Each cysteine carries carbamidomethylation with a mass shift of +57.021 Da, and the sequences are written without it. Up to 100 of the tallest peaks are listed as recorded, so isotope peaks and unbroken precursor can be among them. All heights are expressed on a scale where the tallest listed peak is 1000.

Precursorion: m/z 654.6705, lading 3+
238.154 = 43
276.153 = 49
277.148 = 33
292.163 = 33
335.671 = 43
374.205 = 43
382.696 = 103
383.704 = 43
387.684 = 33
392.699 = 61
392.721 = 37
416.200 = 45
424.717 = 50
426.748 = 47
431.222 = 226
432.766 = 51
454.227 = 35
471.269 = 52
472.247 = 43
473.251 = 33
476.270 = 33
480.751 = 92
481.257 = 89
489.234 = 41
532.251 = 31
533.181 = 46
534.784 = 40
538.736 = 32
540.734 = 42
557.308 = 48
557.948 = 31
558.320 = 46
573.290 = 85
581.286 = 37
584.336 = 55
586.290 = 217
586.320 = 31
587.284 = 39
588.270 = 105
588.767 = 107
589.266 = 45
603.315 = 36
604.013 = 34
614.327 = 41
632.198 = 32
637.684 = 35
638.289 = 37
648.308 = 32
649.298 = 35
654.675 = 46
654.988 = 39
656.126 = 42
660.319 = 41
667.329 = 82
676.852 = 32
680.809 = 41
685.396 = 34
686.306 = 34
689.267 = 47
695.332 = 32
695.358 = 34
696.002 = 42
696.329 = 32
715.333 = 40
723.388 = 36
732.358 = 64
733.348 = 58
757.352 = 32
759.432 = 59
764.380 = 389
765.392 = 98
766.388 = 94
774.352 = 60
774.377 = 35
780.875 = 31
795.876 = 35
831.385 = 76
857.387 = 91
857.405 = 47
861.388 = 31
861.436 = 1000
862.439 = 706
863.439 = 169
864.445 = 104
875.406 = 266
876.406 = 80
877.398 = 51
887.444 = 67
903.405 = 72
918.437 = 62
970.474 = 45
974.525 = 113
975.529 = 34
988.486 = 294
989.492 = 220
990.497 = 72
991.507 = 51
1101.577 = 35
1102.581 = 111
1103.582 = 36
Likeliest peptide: LKEWGCTIIPPYIDEK [confident, 99%]
Modified residues: only the fixed ones
Theoretical neutral mass: 1960.9968 Da
Share of listed intensity explained: 58%
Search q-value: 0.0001
Observed mass: 1960.990 Da
Stretches of unproven order: L1-W4, Y12-D14, E15-K16
Fragment annotation: 276.153 -> y(2), 374.205 -> internal-PYI, 382.696 -> y(6)^2, 387.684 -> b(6)^2, 431.222 -> y(7)^2, 489.234 -> internal-PYID, 533.181 -> internal-EWGC, 557.308 -> b(4), 586.290 -> internal-PPYID, 586.320 -> y(10)-NH3^2, 614.327 -> b(5), 654.675 -> p^3, 667.329 -> y(5), 715.333 -> internal-PPYIDE, 764.380 -> y(6), 774.352 -> b(6), 857.405 -> b(7)-H2O, 861.436 -> y(7), 862.439 -> y(7) 13C, 863.439 -> y(7) 13C2, 864.445 -> y(7) 13C3, 875.406 -> b(7), 876.406 -> b(7) 13C, 970.474 -> b(8)-H2O, 974.525 -> y(8), 975.529 -> y(8) 13C, 988.486 -> b(8), 989.492 -> b(8) 13C, 990.497 -> b(8) 13C2, 991.507 -> b(8) 13C3, 1101.577 -> b(9)

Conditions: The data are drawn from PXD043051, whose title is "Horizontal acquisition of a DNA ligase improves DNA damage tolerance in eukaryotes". The sample material stems from Adineta vaga. The sample: material: whole animal soluble protein extract. Cleaved with trypsin. Analysis was carried out on timsTOF Pro.